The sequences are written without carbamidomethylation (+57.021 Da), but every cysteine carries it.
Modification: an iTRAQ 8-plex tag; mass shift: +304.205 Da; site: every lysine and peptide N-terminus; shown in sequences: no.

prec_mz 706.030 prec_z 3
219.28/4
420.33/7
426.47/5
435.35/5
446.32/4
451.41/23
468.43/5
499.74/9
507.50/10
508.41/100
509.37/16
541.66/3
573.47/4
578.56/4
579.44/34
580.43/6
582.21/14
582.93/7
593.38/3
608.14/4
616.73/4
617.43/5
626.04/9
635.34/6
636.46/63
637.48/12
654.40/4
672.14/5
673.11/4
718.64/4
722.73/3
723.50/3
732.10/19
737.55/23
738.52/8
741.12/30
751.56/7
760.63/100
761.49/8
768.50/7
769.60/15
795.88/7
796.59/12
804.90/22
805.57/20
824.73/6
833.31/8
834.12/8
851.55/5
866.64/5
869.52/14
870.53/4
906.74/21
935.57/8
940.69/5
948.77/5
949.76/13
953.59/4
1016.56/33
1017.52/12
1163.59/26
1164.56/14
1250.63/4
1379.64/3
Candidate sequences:
  DSFNTFFSETGAGK (confident, 99%)
Elemental formula: C81[13C]14H142N22[15N]2O30 | Calculated monoisotopic mass: 2115.0734 Da | Bonds covered: 13 of 13 | Order not fixed by the main ion series: none
Interpreted peaks: 420.33 b_1 | 451.41 y_1 | 468.43 y_7-H2O 2+ | 508.41 y_2 | 509.37 y_2 13C | 573.47 b_7-H2O 2+ | 579.44 y_3 | 580.43 y_3 13C | 582.21 b_7 2+ | 626.04 b_8 2+ | 636.46 y_4 | 637.48 y_4 13C | 654.40 b_3 | 732.10 y_11 2+ or b_10-H2O 2+ | 737.55 y_5 | 738.52 y_5 13C | 741.12 b_10 2+ | 760.63 b_11-H2O 2+ | 768.50 b_4 | 769.60 b_11 2+ | 804.90 b_12 2+ | 805.57 y_12 2+ | 833.31 b_13 2+ | 851.55 b_5-H2O | 866.64 y_6 | 869.52 b_5 | 870.53 b_5 13C | 935.57 y_7-H2O | 953.59 y_7 | 1016.56 b_6 | 1017.52 b_6 13C | 1163.59 b_7 | 1164.56 b_7 13C | 1250.63 b_8 | 1379.64 b_9

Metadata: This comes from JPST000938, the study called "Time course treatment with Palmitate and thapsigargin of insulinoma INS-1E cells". The sample comes from Rattus rattus. Digestion: trypsin. The fragmentation method was CID, and the measurements were made on LTQ Orbitrap Velos. The fragment scans are low resolution (about ±0.5 m/z).